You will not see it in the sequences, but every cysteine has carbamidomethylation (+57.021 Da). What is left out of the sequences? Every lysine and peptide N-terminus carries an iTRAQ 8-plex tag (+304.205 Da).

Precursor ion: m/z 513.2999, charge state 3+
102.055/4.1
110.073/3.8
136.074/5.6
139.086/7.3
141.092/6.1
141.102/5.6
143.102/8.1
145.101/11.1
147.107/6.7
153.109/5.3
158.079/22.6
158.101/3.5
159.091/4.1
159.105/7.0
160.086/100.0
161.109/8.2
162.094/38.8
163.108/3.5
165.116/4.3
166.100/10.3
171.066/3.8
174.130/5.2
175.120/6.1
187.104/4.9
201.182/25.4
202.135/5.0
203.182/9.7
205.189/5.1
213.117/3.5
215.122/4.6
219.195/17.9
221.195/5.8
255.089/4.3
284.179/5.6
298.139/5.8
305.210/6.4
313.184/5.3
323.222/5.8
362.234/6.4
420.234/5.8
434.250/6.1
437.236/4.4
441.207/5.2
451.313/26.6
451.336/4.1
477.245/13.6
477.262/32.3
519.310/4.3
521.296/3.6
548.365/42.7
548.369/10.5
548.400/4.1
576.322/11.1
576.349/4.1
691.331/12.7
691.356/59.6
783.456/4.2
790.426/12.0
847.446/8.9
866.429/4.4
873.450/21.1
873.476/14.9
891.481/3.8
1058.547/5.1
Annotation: {"451.313": "y_1", "548.369": "y_2", "362.234": "b_1", "477.262": "b_2", "576.322": "b_3", "691.356": "b_4", "790.426": "b_5", "891.481": "b_6", "873.450": "b_6-18", "305.210": "cleaved tag"}
Plausible peptides: {"GDVDVTVPK": 0.95}
Modified residues: only the fixed ones
Calculated mass: 1536.8973 Da
Mass error: -12.6 ppm
Matched intensity: 26%
Organism: Mus musculus

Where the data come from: Species: Mus musculus. Conditions of this sample: material: cultured fibroblast cells; time: 24 h treatment; medium: DMEM with 10% fetal bovine serum; mixed in run: normal NIH-3T3 and Ras-transformed NIH-3T3 cells treated with vehicle (DMSO), geldanamycin, PU-H71 or pochoxime A. Protein digestion was performed with trypsin. Instrument | TripleTOF 5600.